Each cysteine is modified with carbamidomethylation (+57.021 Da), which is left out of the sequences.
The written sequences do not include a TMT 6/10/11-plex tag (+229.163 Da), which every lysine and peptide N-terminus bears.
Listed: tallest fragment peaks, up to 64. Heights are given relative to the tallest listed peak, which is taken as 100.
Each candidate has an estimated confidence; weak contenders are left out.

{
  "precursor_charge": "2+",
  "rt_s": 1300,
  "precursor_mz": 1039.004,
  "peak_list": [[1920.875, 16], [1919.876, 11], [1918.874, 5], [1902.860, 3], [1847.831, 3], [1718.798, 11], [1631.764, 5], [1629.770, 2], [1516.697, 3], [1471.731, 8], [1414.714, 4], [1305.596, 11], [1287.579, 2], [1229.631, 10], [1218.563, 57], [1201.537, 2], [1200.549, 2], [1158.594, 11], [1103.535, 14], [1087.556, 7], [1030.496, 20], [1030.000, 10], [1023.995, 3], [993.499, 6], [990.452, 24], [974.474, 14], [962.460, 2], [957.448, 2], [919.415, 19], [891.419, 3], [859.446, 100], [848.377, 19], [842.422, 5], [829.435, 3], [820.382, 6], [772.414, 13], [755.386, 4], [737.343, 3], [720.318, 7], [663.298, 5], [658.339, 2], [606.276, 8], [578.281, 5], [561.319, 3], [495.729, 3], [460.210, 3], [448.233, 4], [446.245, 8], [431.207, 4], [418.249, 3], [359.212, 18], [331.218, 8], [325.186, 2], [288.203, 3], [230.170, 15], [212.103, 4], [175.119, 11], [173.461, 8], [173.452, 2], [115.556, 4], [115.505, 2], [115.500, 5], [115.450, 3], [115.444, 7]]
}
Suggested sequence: ESCGGQAAIDSPNLCLR [0.99]
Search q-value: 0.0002
Taxon: Homo sapiens
Neutral mass: 2075.993 Da
Stretches of unproven order: P12-N13
Annotation:
* 859.45 = y7
* 1218.56 = b10
* 990.45 = b8
* 1030.50 = precursor-17(2+)
* 848.38 = b6
* 919.42 = b7
* 359.21 = b1
* 230.17 = tag ion
* 974.47 = y8
* 1103.54 = b9
* 772.41 = y6
* 1158.59 = y10
* 175.12 = y1
* 1305.60 = b11
* 1718.80 = y16
* 1229.63 = y11
* 1030.00 = precursor-18(2+)
* 331.22 = a1
* 1471.73 = y14
* 606.28 = b3
* 446.25 = b2
* 1087.56 = y9
* 720.32 = b5
* 820.38 = a6
* 663.30 = b4
* 578.28 = a3
* 1631.76 = y15
* 842.42 = y7-17
* 431.21 = y3-17
* 755.39 = y6-17
* 1414.71 = y13
* 448.23 = y3
* 212.10 = internal PN
* 891.42 = a7
* 1516.70 = b13
* 288.20 = y2
* 418.25 = a2
* 561.32 = y4
* 962.46 = a8
* 1201.54 = b10-17
* 1629.77 = b14
* 658.34 = y5-17
* 957.45 = y8-17
* 1287.58 = b11-18
* 325.19 = internal PNL
* 1200.55 = b10-18

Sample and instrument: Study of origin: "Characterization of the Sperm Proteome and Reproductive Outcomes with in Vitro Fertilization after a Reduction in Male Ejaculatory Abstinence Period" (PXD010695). The sample material stems from Homo sapiens. Sample conditions: material: sperm from semen; clinical group: normal. Proteins were digested with trypsin. Data were collected with HCD fragmentation on Orbitrap Fusion.